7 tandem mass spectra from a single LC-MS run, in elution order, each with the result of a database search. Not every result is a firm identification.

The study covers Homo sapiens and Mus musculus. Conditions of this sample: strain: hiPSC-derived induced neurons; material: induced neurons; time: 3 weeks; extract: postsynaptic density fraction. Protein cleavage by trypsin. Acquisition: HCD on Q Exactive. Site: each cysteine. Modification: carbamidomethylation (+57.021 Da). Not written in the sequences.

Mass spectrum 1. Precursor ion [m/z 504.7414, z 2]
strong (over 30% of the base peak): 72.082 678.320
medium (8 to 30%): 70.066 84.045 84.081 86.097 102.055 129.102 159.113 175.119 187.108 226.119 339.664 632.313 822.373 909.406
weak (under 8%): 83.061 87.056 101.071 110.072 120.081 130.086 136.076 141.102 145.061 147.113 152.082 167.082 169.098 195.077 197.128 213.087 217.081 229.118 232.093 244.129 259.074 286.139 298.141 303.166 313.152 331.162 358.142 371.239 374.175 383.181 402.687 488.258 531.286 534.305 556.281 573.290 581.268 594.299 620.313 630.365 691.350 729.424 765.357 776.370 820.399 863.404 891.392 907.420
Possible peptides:
1. VSGSPS[+27.9949]SGFR | possible, 45%
2. VSGSPSS[+27.9949]GFR | possible, 40%
Too few site-determining ions to place the modification firmly.
Peak labels (top candidate):
imm P	70.07
imm V	72.08
imm F	120.08
internal SG	145.06
a2	159.11
b2-H2O	169.10
y1	175.12
b2	187.11
internal PS[+27.9949]-H2O	195.08
internal PS[+27.9949]	213.09
b3-H2O	226.12
internal SGS	232.09
b3	244.13
a4	303.17
b4-H2O	313.15
b4	331.16
y6 2+	339.66
y7-H2O 2+	374.18
y7 2+	383.18
y8-H2O 2+	402.69
y5	581.27
y6	678.32
y7	765.36
y8	822.37
y9-H2O	891.39
y9	909.41

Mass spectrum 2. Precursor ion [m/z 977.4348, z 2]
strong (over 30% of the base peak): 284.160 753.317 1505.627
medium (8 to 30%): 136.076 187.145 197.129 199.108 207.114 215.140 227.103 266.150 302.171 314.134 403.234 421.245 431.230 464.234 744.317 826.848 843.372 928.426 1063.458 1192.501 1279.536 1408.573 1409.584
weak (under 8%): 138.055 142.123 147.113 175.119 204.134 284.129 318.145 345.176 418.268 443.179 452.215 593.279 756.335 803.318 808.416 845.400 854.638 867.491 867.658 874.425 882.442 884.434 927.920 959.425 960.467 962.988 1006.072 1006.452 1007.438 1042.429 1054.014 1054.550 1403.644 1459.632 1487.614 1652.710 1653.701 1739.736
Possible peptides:
1. ITSFPESEGYSYETS[+27.9949]TK | likely, 65%
2. ITSFPESEGYSYETST[+27.9949]K | unlikely, 20%
Too few site-determining ions to place the modification firmly.
Source protein: Microtubule-associated protein 1B (MAP1B, P46821)
Peak labels (top candidate):
imm Y	136.08
y1	147.11
a2	187.15
b2-H2O	197.13
internal PE-CO	199.11
b2	215.14
internal PE	227.10
b3-H2O	284.16
b3	302.17
internal PES	314.13
y3-H2O	345.18
b4-H2O	431.23
internal PESE	443.18
y4	464.23
y5	593.28
y13-H2O 2+	744.32
y13 2+	753.32
y6	756.34
y14 2+	826.85
y7	843.37
y9	1063.46
y10	1192.50
y11	1279.54
y12	1408.57
y12 13C	1409.58
y13-H2O	1487.61
y13	1505.63
y14	1652.71
y14 13C	1653.70
y15	1739.74

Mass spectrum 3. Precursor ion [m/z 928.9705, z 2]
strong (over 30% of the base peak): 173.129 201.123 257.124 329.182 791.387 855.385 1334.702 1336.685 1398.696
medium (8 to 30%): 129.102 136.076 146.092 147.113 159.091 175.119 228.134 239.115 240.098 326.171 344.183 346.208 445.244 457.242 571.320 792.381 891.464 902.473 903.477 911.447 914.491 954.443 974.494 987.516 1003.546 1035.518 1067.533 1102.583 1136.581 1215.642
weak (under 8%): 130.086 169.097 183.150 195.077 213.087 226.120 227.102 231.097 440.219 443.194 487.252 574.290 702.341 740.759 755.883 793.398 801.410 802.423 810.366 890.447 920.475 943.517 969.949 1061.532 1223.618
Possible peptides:
1. SLQQPSFLVPYM[+15.9949]LCR picked at isotope +2 | confident, 99%
Mods: oxidation on M12
Monoisotopic mass: 1853.9168 Da
Share of listed intensity explained: 40%
Cleavages seen: 6 of 14
Peak labels:
imm Y	136.08
a2	173.13
y1	175.12
b2	201.12
b3	329.18
b4-NH3	440.22
internal PSFL	445.24
b4	457.24
y6-CH4SO	791.39
y6	855.39
y8-CH4SO	1003.55
y8	1067.53
y11	1398.70

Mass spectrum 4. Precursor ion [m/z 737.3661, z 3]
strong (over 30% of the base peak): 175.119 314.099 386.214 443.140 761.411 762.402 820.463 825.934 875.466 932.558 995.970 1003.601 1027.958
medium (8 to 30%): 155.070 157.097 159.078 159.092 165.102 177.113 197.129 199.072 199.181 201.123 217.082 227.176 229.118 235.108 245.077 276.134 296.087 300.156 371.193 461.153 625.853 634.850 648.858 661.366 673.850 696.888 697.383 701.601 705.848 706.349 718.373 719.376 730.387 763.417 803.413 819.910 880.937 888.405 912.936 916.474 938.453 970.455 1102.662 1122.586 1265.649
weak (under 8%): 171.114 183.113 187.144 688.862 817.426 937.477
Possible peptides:
1. SES[+27.9949]EVEEAAAIIAQRPDNPR | unlikely, 30%
2. [+27.9949]-SESEVEEAAAIIAQRPDNPR | unlikely, 5%
3. S[+27.9949]ESEVEEAAAIIAQRPDNPR | unlikely, 5%
Too few site-determining ions to place the modification firmly.
Peak labels (top candidate):
y1	175.12
b2-H2O	199.07
b2	217.08
b3-H2O	314.10
y3	386.21
b4-H2O	443.14
b4	461.15
y11 2+	625.85
y12 2+	661.37
y13 2+	696.89
y13 2+ 13C	697.38
y14 2+	761.41
y15-NH3 2+	817.43
y15 2+	825.93
y16 2+	875.47
b17 2+	912.94

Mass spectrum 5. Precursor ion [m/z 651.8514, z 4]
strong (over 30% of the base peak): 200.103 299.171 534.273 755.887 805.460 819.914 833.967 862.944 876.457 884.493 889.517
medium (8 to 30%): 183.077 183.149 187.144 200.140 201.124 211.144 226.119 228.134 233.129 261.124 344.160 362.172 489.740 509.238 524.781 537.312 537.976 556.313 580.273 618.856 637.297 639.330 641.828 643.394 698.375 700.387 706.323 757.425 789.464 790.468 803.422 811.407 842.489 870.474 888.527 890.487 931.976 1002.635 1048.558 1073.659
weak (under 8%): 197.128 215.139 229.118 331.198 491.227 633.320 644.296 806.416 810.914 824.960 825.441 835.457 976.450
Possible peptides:
1. [+26.0157]-FSTFAGSITGPLYTHRPPITISSK | unlikely, 35%
Peak labels:
a2	233.13
b2	261.12
b3-H2O	344.16
b3	362.17
b4-H2O	491.23
b4	509.24
y14 3+	537.31
y15 3+	556.31
b5	580.27
y11 2+	618.86
b6	637.30
y12 2+	700.39
b7-H2O	706.32
y14 2+	805.46
y15-H2O 2+	824.96
y15-NH3 2+	825.44
y15 2+	833.97
y8	842.49
y16 2+	884.49
y20 2+	1048.56

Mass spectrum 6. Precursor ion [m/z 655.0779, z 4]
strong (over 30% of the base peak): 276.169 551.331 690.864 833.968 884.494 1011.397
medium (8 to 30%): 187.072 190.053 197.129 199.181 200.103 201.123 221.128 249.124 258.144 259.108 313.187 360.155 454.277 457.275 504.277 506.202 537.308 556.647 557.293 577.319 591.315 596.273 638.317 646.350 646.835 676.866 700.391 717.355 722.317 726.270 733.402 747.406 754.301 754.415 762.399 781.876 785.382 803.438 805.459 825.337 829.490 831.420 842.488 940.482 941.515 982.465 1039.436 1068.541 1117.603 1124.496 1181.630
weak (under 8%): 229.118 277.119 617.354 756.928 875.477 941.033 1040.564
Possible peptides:
1. SNHEEEVADLLAQIQAS[+27.9949]HITVER | probable, 85%
Mods: formylation on S17
Monoisotopic mass: 2616.2780 Da
Precursor error: +1.7 ppm
Share of listed intensity explained: 27%
Cleavages seen: 11 of 22
Peak labels:
internal LAQ	313.19
y4	504.28
b9 2+	506.20
y10 2+	591.32
y5	617.35
y11-H2O 2+	646.35
y11-NH3 2+	646.84
y12 2+	690.86
b6	726.27
y13 2+	747.41
y6	754.42
b7	825.34
y8	940.48
b9	1011.40
y9	1068.54
b10	1124.50
y10	1181.63

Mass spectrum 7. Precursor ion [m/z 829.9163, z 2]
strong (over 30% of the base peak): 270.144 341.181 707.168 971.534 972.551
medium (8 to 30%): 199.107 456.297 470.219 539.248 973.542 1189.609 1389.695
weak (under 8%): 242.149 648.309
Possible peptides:
1. [+27.9949]-VAAAESMPLLLECAR | possible, 40%
Peak labels:
b2	199.11
a3	242.15
b3	270.14
b4	341.18
b5	470.22
b6-H2O	539.25
y5	648.31
y8	971.53
y10	1189.61
y12	1389.70